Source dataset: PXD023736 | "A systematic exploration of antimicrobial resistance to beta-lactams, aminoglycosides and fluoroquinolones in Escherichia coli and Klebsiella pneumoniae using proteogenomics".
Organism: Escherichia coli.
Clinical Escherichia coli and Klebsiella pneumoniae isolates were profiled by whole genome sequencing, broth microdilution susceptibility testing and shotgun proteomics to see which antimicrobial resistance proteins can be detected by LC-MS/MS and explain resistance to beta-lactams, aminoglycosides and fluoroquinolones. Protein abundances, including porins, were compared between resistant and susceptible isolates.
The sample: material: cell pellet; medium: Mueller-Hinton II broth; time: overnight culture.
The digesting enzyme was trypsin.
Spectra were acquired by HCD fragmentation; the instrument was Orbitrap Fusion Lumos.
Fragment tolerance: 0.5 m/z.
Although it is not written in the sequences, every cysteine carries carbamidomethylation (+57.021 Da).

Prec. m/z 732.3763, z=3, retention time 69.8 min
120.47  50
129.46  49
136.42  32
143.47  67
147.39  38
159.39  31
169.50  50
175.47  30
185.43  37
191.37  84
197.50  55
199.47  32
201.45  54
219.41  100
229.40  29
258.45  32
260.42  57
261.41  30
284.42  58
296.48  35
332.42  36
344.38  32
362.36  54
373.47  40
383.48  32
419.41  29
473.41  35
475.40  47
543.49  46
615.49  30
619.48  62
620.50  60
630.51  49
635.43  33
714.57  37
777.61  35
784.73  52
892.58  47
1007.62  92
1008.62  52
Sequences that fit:
1) SMISPVVCSNIDDFSGLIIK (high, 99%)
Modifications: only the fixed ones
Molecular formula: C96H159N23O31S2
Calculated mass: 2194.1014 Da
Error: +2.6 ppm
Share of listed intensity explained: 44%
Bond coverage: 13 of 19
Source protein: PTS system N-acetylglucosamine-specific EIICBA component (nagE, P09323)
Taxon: Escherichia coli
Neutral mass: 2194.107 Da
Residues the ladder does not order: S1-M2, P5-V6, C8-I11, G16-L17
Fragment ions: 147.39: y1+, 260.42: y2+, 373.47: y3+, 543.49: y5+, 630.51: y6+, 777.61: y7+, 892.58: y8+, 1007.62: y9+, 219.41: b2+, 332.42: b3+, 419.41: b4+, 615.49: b6+, 714.57: b7+, 191.37: a2+, 120.47: imm F, 1008.62: y9+ 13C